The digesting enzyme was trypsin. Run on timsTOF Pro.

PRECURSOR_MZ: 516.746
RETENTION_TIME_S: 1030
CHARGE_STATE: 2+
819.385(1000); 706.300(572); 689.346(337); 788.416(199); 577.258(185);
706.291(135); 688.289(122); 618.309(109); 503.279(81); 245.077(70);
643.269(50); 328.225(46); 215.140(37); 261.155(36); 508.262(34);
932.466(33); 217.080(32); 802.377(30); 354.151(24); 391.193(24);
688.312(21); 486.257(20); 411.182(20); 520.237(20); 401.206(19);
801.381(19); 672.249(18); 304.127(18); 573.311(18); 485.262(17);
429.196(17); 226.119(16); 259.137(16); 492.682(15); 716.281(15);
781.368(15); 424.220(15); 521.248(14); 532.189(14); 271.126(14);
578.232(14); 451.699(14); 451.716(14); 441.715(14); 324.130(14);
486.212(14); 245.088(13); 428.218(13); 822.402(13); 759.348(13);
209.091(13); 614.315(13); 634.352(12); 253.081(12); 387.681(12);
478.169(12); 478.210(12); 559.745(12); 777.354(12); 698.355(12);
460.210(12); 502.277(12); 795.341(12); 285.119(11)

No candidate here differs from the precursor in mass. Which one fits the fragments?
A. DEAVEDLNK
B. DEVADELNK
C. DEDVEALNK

Choice B, DEVADELNK. The matched b and y ions number 4 for A, 6 for B and 3 for C.

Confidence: firm, 99%
Fragment annotation: 217.080 = a2 | 245.077 = b2 | 261.155 = y2 | 429.196 = internal-ADEL | 486.257 = y4-NH3 | 503.279 = y4 | 618.309 = y5 | 689.346 = y6 | 788.416 = y7
Probable co-eluting peptide: TLLEGEESR/2 at m/z 517.26, with 215.140 = b2 | 328.225 = b3 | 391.193 = y3 | 520.237 = y4 | 577.258 = y5 | 706.300 = y6 | 819.385 = y7 | 932.466 = y8